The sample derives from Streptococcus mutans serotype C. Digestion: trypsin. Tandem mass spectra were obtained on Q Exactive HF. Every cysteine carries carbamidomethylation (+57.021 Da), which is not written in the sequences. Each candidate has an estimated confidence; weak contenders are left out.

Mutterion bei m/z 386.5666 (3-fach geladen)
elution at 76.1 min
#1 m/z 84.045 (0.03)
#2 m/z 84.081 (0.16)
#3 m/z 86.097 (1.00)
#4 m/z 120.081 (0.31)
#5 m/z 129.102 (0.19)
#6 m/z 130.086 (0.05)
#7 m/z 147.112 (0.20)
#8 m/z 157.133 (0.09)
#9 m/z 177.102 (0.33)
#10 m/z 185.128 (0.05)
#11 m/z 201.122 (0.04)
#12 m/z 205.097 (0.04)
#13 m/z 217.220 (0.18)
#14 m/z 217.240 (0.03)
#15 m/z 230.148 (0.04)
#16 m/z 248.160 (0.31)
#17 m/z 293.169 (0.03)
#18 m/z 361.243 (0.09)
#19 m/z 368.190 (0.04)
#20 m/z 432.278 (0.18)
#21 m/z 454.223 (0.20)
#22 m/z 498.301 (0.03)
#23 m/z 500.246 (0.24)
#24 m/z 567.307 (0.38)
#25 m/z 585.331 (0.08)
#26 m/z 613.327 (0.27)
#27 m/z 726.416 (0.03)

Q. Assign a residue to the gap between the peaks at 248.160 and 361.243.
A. The observed gap, 113.083, agrees with the residue mass of leucine or isoleucine (L/I), 113.084.

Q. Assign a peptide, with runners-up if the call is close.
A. DIRDLIAITK 0.99

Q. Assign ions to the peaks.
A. 84.081 [Imm-K-NH3]; 86.097 [Imm-L/I]; 129.102 [y1-H2O]; 130.086 [y1-NH3]; 147.112 [y1]; 157.133 [int IA-CO]; 185.128 [int IA]; 201.122 [a2]; 230.148 [y2-H2O]; 248.160 [y2]; 361.243 [y3]; 368.190 [b3-NH3]; 432.278 [y4]; 498.301 [int IRDL]; 500.246 [b4]; 585.331 [a5]; 613.327 [b5]; 726.416 [b6]

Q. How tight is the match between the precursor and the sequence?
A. The deviation from the calculated m/z of 386.5678 is -3.1 ppm.